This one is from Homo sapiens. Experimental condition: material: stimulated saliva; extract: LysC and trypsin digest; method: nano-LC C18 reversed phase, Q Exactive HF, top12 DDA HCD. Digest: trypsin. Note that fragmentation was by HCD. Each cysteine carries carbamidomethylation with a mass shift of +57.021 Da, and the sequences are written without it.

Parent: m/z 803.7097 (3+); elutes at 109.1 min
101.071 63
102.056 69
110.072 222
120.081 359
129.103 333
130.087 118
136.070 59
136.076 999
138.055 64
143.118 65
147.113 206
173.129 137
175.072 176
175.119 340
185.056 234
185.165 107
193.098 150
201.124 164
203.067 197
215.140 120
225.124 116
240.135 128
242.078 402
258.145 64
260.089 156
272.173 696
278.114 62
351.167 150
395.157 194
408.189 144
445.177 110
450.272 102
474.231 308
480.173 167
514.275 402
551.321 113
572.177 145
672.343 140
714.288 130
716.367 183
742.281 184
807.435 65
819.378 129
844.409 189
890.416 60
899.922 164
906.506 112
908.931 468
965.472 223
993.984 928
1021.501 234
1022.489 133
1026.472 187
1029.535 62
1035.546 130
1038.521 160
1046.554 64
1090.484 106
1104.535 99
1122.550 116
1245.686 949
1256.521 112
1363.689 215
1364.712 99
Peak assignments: 147.113 y1 +K; 450.272 y4 +GFV; 551.321 y5 +T; 807.435 y7 +QQ; 906.506 y8 +V; 1035.546 y9 +E; 1245.686 y11 +PI; 203.067 b2 +DS; 260.089 b3 +G; 480.173 b5 +YG; 129.103 y1-18; 130.087 y1-17; 899.922 y16-17^2; 185.056 b2-18; 242.078 b3-18; 175.072 a2; 278.114 internal GYG; 101.071 immonium Q; 102.056 immonium E; 110.072 immonium H; 120.081 immonium F; 136.076 immonium Y
Rank 1: DSGYGIESCGHPIEVQQTGFVK at M+1
Confidence in the match: doubtful, 35%
Close rivals: DSGYGIESCGHPIEVQ[Deamidated]QTGFVK, doubtful, 35%; DSGYGIESCGHPIEVQQ[Deamidated]TGFVK, doubtful, 20%
Protein: Desmoglein-3 (DSG3, P32926)
Residues: 876-897
Species: Homo sapiens